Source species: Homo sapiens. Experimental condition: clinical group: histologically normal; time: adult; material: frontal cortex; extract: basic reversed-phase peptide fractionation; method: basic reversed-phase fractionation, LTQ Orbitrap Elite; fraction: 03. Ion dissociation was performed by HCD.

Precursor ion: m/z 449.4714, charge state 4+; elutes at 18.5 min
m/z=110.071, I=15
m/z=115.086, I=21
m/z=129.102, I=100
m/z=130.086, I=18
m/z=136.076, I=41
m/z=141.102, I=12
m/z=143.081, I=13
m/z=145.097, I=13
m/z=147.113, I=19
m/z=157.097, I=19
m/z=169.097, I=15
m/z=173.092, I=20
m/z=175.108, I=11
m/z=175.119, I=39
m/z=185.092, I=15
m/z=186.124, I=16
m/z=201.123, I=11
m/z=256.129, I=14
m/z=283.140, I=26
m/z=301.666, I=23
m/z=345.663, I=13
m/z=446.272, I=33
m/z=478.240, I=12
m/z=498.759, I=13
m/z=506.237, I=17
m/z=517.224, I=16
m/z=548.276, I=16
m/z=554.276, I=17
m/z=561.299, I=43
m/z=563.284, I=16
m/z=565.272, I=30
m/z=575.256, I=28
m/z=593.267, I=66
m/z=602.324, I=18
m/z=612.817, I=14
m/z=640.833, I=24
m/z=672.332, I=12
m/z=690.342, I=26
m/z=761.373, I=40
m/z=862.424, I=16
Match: GREYSPAATTAEN[Deamidated]GGGKK (high, 99%)
Mods: deamidation on N13
Elemental formula: C74H119N23O29
Monoisotopic mass: 1793.8544 Da
Share of listed intensity explained: 72%
Bond coverage: 9 of 17
From protein: Sodium/potassium-transporting ATPase subunit alpha-2 (ATP1A2, P50993)
Residues: 6-23
Organism: Homo sapiens
Order not fixed by the main ion series: G1-Y4, A7-T9, G14-K17
Fragment ions: int AA-CO 115.086, y1-H2O 129.102, y1-NH3 130.086, Imm-Y 136.076, int PA-CO 141.102, int AA 143.081, int AT-CO 145.097, y1 147.113, int SP-CO 157.097, int PA 169.097, int AT 173.092, int SP 185.092, int GK 186.124, int SPA 256.129, b6²⁺ 345.663, y5 446.272, a4 478.240, b4 506.237, y6 561.299, a5 565.272, b5-H2O 575.256, b5 593.267, y7-H2O 672.332, y7 690.342, y8 761.373, y9 862.424